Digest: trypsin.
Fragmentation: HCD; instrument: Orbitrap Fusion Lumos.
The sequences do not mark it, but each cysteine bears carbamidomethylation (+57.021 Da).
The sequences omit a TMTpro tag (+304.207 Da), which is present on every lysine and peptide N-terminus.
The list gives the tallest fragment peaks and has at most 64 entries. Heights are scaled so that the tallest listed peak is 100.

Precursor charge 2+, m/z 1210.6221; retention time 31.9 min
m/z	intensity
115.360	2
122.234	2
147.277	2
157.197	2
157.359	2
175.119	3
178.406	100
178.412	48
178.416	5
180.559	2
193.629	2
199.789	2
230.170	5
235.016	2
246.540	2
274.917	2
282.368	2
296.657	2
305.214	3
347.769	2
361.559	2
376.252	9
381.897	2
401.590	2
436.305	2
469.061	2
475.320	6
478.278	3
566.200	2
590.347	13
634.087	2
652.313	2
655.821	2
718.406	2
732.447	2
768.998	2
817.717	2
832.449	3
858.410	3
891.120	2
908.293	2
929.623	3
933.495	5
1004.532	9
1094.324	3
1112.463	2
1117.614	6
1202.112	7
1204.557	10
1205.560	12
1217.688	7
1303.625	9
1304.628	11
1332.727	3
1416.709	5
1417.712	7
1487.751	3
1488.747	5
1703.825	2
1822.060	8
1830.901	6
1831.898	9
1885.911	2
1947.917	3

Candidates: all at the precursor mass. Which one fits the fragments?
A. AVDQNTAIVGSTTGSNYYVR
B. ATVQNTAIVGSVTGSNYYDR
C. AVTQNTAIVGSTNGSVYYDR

Answer: A

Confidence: confident, 99%
Matched peaks: 590.347 (b3), 1205.560 (y11 isotope), 1304.628 (y12 isotope), 1204.557 (y11), 1303.625 (y12), 1831.898 (y17 isotope), 376.252 (b1), 1004.532 (b7), 1417.712 (y13 isotope), 1202.112 (precursor-NH3^2+), 1117.614 (b8), 1830.901 (y17), 475.320 (b2), 1488.747 (y14 isotope), 933.495 (b6), 1416.709 (y13), 858.410 (y7), 305.214 (tag ion), 1487.751 (y14), 175.119 (y1), 832.449 (b5), 718.406 (b4), 652.313 (y12^2+)